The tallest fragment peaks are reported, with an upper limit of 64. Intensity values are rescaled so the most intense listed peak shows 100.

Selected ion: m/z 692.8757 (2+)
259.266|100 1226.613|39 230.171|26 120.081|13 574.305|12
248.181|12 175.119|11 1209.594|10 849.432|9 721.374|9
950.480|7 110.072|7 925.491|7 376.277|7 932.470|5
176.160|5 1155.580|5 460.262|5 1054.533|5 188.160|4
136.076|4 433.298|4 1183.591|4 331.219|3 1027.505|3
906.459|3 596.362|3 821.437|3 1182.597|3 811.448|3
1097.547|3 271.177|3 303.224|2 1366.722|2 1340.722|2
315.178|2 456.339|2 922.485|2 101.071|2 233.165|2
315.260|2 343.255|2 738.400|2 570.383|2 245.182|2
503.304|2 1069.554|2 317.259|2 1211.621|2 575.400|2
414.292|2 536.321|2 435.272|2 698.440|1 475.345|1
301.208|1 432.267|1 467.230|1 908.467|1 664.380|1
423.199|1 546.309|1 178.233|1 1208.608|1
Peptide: [+229.1629]-TENFQTFIR
Assignment confidence: near certain, 99%
Modifications: a TMT 6/10/11-plex tag on the N-terminus
Monoisotopic mass: 1383.7350 Da
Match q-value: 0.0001
From protein: Putative rhomboid protease YdcA (ydcA, P96617)
Position in protein: 5-13
Precursor neutral mass: 1383.737 Da
Order not fixed by the main ion series: none
Matched peaks:
101.07 imm. Q
120.08 imm. F
175.12 y1
230.17 whole tag
271.18 y2-NH3
303.22 a1
331.22 b1
432.27 a2
435.27 y3
460.26 b2
536.32 y4
546.31 a3
574.31 b3
664.38 y5
721.37 b4
811.45 y6
821.44 a5
849.43 b5
908.47 y7-NH3
922.49 a6
925.49 y7
932.47 b6-H2O
950.48 b6
1054.53 y8
1069.55 a7
1097.55 b7

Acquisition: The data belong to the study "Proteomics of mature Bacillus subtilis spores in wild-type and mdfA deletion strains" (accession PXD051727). Derived from Bacillus subtilis PY79. Sample conditions: strain: PY79; material: mature spores; extract: high pH reversed-phase peptide fraction; fraction: 5. Digestion: trypsin. Data were collected on Orbitrap Fusion.